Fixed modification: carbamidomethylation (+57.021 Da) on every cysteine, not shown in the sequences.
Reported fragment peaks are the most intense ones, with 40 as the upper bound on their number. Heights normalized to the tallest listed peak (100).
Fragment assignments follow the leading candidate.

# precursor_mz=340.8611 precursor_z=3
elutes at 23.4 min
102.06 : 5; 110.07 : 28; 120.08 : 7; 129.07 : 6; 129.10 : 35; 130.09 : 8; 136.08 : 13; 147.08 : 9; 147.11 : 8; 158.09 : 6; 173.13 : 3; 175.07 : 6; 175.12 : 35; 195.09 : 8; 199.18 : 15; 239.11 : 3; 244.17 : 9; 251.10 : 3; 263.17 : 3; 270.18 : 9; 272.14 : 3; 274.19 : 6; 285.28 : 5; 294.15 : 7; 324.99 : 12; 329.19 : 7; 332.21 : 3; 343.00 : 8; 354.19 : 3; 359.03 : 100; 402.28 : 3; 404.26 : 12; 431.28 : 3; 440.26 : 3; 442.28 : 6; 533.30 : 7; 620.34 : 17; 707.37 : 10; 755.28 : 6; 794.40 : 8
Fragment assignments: 175.12 -> y1 +R, 404.26 -> y3 +TK, 533.30 -> y4 +E, 620.34 -> y5 +S, 707.37 -> y6 +S, 354.19 -> y6 2+, 794.40 -> y7 +S, 158.09 -> y1-NH3, 199.18 -> a2, 102.06 -> immonium E
Sequence: LLSSSETKR (prob. 0.99)
Calculated mass: 1019.5611 Da
Share of listed intensity explained: 27%
Bonds covered: 6 of 8
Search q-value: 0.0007
Order not shown by the fragments: T7-K8

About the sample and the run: Recorded for this sample: material: SDS-PAGE gel band of immunoprecipitate; treatment: immunoprecipitation with monoclonal antibody; extract: antibody pull-down, in-gel digest. enzyme=trypsin. Fragmentation = HCD.